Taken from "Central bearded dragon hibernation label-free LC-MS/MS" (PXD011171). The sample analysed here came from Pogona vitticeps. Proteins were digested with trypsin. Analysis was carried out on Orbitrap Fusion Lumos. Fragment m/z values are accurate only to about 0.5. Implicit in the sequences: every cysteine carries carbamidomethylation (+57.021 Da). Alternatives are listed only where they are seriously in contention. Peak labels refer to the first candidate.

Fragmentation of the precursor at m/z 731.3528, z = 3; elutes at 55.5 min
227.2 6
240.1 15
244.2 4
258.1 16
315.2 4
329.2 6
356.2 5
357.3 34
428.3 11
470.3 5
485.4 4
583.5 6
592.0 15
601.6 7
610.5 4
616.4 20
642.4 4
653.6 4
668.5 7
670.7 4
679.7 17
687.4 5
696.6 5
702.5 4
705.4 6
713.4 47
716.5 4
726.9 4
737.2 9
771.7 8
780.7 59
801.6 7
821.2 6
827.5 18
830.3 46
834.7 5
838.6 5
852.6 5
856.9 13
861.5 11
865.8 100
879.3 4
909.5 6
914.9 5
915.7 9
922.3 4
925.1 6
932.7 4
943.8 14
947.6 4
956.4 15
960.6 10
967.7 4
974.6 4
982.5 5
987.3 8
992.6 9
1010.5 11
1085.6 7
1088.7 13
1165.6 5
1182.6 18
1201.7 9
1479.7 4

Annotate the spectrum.
* 713.4 = y6
* 357.3 = y6++
* 616.4 = y5
* 827.5 = y7
* 1182.6 = y10
* 592.0 = y10++
* 956.4 = y8
* 1010.5 = b10
* 992.6 = b10-H2O
* 1085.6 = y9
* 705.4 = b7
* 329.2 = b3-H2O
* 909.5 = b9
* 1165.6 = y10-NH3
* 687.4 = b7-H2O
* 1479.7 = b14
* 642.4 = y11++

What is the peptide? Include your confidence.
SKMASSIFGTPEENPPSWAR [99%]

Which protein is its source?
Jupiter microtubule associated homolog 1 (JPT1, A0A6J0UMN9), residues 46 to 65.

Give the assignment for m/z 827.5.
The annotation at m/z 827.5 is y7, which stands for the last 7 residues (NPPSWAR), charge 1+.